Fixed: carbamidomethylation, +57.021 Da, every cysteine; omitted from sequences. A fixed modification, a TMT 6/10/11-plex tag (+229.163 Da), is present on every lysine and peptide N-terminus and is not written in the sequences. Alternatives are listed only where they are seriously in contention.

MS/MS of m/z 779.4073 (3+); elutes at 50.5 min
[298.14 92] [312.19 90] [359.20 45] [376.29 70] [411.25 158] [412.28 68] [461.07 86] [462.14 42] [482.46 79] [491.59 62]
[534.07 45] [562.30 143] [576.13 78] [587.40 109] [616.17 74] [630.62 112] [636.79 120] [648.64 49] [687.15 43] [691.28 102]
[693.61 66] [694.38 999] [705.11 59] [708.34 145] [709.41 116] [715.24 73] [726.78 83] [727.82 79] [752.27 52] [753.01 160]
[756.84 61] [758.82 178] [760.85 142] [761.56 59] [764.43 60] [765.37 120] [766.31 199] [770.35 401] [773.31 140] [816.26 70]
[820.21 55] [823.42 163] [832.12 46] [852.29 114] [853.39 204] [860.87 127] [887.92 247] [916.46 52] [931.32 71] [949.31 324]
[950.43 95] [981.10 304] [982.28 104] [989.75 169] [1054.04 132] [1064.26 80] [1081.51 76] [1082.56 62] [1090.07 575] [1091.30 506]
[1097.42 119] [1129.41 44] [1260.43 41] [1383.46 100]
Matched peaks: 376.29: y1 +K, 562.30: y3 +GE, 691.28: y4 +E, 949.31: y6 +EE, 760.85: y9++ +KVD, 860.87: y11++ +AE, 989.75: y13++ +QE, 616.17: b3 +EQE, 816.26: b5 +AE, 587.40: b6++ +K, 636.79: b7++ +V, 694.38: b8++ +D, 758.82: b9++ +E, 823.42: b10++ +E, 887.92: b11++ +E, 981.10: b13++ +GE, 950.43: y6 isotope
Likeliest peptide: EQEAEKVDEEEGEK - high, 99%
Modifications: only the fixed ones | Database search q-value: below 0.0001 | Observed mass: 2335.200 Da | Order not fixed by the main ion series: Q2-E3, A4-E5, G12-E13

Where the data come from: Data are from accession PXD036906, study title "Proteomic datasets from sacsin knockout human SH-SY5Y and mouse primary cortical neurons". Sample organism: Mus musculus. The protease here was trypsin. Frag. method: CID. MS2 resolution: low (0.5 m/z tolerance).